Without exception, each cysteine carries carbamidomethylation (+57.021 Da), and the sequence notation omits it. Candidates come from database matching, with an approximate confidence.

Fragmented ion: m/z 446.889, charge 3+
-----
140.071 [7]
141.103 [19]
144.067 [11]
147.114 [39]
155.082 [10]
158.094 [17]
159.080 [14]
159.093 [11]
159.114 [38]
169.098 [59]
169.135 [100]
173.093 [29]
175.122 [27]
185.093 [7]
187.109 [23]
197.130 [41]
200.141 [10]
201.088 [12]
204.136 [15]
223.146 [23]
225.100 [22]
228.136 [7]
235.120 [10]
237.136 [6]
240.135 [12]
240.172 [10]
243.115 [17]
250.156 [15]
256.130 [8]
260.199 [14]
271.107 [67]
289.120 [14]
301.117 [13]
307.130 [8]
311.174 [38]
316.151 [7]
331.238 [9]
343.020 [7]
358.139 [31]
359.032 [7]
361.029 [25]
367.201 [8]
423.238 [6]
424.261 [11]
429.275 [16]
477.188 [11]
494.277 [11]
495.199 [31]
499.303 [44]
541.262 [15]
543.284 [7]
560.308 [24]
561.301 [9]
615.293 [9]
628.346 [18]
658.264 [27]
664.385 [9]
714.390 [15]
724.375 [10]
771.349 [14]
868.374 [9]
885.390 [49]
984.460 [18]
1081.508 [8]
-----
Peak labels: 271.107 -> y2+ +HD; 358.139 -> y3+ +S; 495.199 -> y4+ +H; 658.264 -> y5+ +Y; 771.349 -> y6+ +L; 885.390 -> y7+ +N; 984.460 -> y8+ +V; 1081.508 -> y9+ +P; 541.262 -> y9++; 187.109 -> b2+ +VS; 477.188 -> y4-H2O+; 868.374 -> y7-NH3+; 169.098 -> b2-H2O+; 240.135 -> b3-H2O+; 159.114 -> a2+; 256.130 -> internal SAP; 311.174 -> internal PVN; 424.261 -> internal PVNL
Assignment: VSAPVNLYHSHD
Match probability: 99%
PTMs: none
Bond coverage: 9 of 11
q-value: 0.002
Taxon: Bombyx mori
Observed mass: 1337.645 Da

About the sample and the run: Organism of origin: Bombyx mori. Cleavage enzyme: trypsin. Instrument used: Orbitrap Exploris 480. Fragmentation used: HCD.